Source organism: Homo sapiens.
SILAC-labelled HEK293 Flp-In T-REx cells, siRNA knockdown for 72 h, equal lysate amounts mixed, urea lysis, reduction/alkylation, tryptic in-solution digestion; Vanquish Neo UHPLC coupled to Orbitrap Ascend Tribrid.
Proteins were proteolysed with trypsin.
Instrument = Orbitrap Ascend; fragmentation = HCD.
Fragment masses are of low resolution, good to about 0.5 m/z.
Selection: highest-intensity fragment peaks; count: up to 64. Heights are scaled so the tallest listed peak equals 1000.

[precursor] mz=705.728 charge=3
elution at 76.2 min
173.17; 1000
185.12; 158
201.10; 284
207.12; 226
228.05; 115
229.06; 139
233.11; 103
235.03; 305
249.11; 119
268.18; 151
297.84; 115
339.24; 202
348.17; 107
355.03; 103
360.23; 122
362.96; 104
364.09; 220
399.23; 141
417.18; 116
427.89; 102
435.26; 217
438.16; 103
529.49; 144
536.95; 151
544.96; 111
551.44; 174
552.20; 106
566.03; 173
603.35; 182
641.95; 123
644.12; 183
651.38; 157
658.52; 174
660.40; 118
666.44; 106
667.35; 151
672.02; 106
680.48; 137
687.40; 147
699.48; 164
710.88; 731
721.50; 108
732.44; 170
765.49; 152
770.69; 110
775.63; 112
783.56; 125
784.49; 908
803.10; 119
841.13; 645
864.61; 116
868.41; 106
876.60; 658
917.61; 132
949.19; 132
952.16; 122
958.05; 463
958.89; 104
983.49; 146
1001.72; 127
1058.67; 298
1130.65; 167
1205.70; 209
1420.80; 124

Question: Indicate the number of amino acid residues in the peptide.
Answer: Residue count: 19.

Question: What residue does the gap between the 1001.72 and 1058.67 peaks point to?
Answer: The peaks are 56.95 apart, matching glycine (G) with residue mass 57.02.

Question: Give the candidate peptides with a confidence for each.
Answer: SLYALFSQFGHVVDIVALK(+8.01), probability 99%

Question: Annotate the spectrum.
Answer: a2 at 173.17 | b2 at 201.10 | y2 at 268.18 | y3 at 339.24 | b3 at 364.09 | b4-H2O at 417.18 | b4 at 435.26 | y4 at 438.16 | b9^2 at 529.49 | y5 at 551.44 | y11^2 at 603.35 | y12-H2O^2 at 658.52 | y6 at 666.44 | y13^2 at 710.88 | y7 at 765.49 | y14-H2O^2 at 775.63 | y14^2 at 784.49 | y15^2 at 841.13 | y8 at 864.61 | y16^2 at 876.60 | y17-H2O^2 at 949.19 | y17^2 at 958.05 | y9 at 1001.72 | y10 at 1058.67 | y11 at 1205.70 | y13 at 1420.80

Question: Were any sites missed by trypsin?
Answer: Zero missed sites.

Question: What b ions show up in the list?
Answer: b2, b3, b4 and b9.

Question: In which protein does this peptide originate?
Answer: U2 small nuclear ribonucleoprotein B'' (SNRPB2, P08579), residues 26 to 44.